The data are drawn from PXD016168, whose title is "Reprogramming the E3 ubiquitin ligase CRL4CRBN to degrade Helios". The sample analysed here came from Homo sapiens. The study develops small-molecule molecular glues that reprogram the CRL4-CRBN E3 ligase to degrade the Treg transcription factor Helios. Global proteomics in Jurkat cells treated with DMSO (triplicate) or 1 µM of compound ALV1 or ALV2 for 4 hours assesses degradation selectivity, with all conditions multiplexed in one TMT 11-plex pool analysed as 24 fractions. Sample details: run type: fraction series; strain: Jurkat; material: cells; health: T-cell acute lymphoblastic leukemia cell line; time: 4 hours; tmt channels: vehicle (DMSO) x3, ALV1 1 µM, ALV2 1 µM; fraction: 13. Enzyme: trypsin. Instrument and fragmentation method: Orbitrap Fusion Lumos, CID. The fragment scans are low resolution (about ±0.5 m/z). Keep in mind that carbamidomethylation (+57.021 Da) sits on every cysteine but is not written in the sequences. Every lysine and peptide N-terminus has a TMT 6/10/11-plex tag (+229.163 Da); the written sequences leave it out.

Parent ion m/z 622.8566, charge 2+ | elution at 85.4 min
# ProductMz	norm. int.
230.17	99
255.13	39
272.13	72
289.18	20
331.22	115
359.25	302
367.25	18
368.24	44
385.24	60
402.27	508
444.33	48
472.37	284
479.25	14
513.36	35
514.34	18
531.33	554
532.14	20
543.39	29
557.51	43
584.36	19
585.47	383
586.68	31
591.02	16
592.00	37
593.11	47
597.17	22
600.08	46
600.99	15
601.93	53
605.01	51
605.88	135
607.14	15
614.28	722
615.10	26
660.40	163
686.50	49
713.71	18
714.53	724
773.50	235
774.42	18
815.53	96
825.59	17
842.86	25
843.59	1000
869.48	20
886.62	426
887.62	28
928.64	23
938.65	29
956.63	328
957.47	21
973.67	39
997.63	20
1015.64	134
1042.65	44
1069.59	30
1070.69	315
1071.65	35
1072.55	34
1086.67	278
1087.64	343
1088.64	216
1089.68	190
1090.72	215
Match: ELIEELNR (very high, 99%)
Modifications: only the fixed ones | Elemental formula: C51[13C]4H94N13[15N]O18 | Calculated mass: 1243.6975 Da | Matched intensity: 73% | Bond coverage: 7 of 7 | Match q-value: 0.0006 | Organism: Homo sapiens
Fragment ions:
mz,ion
289.18,y2
402.27,y3
531.33,y4
660.40,y5
773.50,y6
886.62,y7
359.25,b1
472.37,b2
585.47,b3
714.53,b4
843.59,b5
956.63,b6
1070.69,b7
272.13,y2-NH3
385.24,y3-NH3
513.36,y4-H2O
869.48,y7-NH3
825.59,b5-H2O
938.65,b6-H2O
557.51,a3
686.50,a4
815.53,a5
928.64,a6
1042.65,a7
614.28,p-H2O^2+
532.14,y4 isotope
774.42,y6 isotope
887.62,y7 isotope
957.47,b6 isotope
1071.65,b7 isotope